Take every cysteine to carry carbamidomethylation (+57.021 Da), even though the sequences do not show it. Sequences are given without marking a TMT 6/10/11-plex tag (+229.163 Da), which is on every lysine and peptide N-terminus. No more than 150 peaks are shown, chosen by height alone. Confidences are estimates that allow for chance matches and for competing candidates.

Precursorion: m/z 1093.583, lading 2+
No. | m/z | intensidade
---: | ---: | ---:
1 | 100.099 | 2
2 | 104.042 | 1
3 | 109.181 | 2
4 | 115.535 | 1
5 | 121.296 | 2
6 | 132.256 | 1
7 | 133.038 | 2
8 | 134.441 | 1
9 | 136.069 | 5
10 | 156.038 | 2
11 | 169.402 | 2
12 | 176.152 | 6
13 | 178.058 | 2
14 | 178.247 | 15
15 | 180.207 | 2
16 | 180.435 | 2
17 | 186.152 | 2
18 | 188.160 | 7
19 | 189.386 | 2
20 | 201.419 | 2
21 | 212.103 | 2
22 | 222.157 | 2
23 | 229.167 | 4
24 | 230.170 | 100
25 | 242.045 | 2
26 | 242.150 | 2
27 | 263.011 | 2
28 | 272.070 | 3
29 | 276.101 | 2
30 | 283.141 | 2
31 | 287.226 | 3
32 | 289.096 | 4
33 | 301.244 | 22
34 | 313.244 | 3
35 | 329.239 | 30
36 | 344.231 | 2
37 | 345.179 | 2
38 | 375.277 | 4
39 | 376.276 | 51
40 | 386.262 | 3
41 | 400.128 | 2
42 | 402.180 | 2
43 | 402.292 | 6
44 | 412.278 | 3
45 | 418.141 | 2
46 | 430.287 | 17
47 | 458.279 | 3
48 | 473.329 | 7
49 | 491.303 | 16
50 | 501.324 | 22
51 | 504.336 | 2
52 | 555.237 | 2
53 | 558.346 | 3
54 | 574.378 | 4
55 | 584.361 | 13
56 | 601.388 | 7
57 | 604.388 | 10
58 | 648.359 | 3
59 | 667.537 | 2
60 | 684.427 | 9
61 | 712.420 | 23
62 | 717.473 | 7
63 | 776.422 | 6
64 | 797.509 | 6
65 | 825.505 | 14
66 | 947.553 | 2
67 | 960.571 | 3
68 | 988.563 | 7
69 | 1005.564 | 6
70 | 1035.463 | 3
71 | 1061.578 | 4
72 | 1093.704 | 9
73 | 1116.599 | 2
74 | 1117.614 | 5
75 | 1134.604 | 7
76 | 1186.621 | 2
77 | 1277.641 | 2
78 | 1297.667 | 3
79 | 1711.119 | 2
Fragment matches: 230.170 -> whole tag, 301.244 -> a1, 329.239 -> b1, 376.276 -> y1, 400.128 -> int(ECQ-H2O), 402.180 -> int(CQL), 402.292 -> a2, 412.278 -> b2-H2O, 418.141 -> int(ECQ), 430.287 -> b2, 473.329 -> a3, 491.303 -> y2, 501.324 -> b3, 584.361 -> b4-CH4SO, 604.388 -> y3, 648.359 -> b4, 712.420 -> b5-CH4SO, 717.473 -> y4, 776.422 -> b5, 825.505 -> b6-CH4SO, 988.563 -> b7-CH4SO, 1005.564 -> y6, 1061.578 -> prec-CH4SO++, 1116.599 -> y7-H2O, 1117.614 -> b8-CH4SO, 1134.604 -> y7, 1277.641 -> b9-CH4SO, 1297.667 -> y8
Ranked matches:
1. VTAM[Oxidation]QLYECQLIDK (99%)
Modifications: oxidation on M4
Elemental formula: C90[13C]8H162N20[15N]2O29S2
Monoisotopic mass: 2185.1529 Da
Share of listed intensity explained: 71%
Bond coverage: 12 of 13
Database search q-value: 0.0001
Protein: Desmoplakin (DSP, P15924)
Protein positions: 1975-1988
Precursor neutral mass: 2185.151 Da

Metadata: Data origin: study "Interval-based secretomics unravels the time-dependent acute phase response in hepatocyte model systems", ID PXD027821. The specimen is from Homo sapiens. Sample conditions: material: secretome (cell culture supernatant). Digestion was done with trypsin. Instrument of acquisition: Q Exactive.